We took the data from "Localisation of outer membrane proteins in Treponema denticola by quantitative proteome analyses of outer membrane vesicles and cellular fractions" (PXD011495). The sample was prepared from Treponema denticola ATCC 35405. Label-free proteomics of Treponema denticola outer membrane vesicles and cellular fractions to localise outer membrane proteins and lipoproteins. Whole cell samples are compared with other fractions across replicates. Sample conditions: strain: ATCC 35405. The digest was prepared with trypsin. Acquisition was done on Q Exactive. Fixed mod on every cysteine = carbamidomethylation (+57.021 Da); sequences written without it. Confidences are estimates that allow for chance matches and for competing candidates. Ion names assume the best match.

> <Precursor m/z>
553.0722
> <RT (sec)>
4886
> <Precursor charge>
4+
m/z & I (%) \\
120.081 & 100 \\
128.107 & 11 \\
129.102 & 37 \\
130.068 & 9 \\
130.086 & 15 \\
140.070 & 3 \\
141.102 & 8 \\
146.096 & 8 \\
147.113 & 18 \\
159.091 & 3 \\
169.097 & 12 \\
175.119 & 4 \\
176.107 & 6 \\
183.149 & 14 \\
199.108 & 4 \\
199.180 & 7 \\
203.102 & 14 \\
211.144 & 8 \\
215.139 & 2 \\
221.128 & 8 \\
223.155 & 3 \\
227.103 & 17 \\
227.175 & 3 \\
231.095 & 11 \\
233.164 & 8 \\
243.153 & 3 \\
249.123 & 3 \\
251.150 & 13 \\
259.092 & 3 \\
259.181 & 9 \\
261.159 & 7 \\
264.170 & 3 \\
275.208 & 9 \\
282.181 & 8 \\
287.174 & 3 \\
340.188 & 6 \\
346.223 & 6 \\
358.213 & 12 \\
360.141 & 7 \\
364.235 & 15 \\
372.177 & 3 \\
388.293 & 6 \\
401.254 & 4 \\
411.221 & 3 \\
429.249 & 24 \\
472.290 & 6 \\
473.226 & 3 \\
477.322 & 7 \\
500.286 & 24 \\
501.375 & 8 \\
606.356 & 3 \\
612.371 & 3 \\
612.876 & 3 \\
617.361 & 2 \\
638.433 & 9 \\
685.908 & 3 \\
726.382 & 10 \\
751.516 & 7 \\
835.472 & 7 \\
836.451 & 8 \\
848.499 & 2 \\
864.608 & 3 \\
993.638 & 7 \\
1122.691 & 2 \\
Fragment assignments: 147.11: y1 +K; 275.21: y2 +K; 388.29: y3 +L; 501.38: y4 +L; 638.43: y5 +H; 751.52: y6 +L; 864.61: y7 +L; 993.64: y8 +E; 1122.69: y9 +E; 612.37: y10++ +T; 685.91: y11++ +F; 169.10: b2 +AP; 282.18: b3 +I; 429.25: b4 +F; 500.29: b5 +A; 726.38: b7 +PE; 129.10: y1-H2O; 130.09: y1-NH3; 264.17: b3-H2O; 141.10: a2; 401.25: a4; 472.29: a5; 183.15: int(PI-CO); 199.11: int(PE-CO); 199.18: int(LL-CO); 211.14: int(PI); 221.13: int(FT-CO); 223.16: int(LH-CO); 227.10: int(PE); 227.18: int(LL); 233.16: int(IF-CO); 249.12: int(FT); 251.15: int(LH); 259.09: int(EE); 261.16: int(IF); 340.19: int(PEL); 358.21: int(PIF); 360.14: int(TEE); 364.24: int(LLH); 372.18: int(EEL); 411.22: int(APEL); 473.23: int(TEEL); 477.32: int(LLHL); 120.08: F immonium; 612.88: y10++ isotope
Best match: APIFAPELFTEELLHLLKK, confident, 99%
Modified residues: none | Formula: C107H169N23O27 | Monoisotopic mass: 2208.2558 Da | Matched intensity: 81% | Backbone bonds with an ion: 16 of 18 | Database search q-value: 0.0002 | From protein: Radical SAM core domain-containing protein (TDE_0069, Q73RL9) | Taxon: Treponema denticola | Neutral mass: 2208.260 Da | Order taken from the database: A1-P2, P6-E7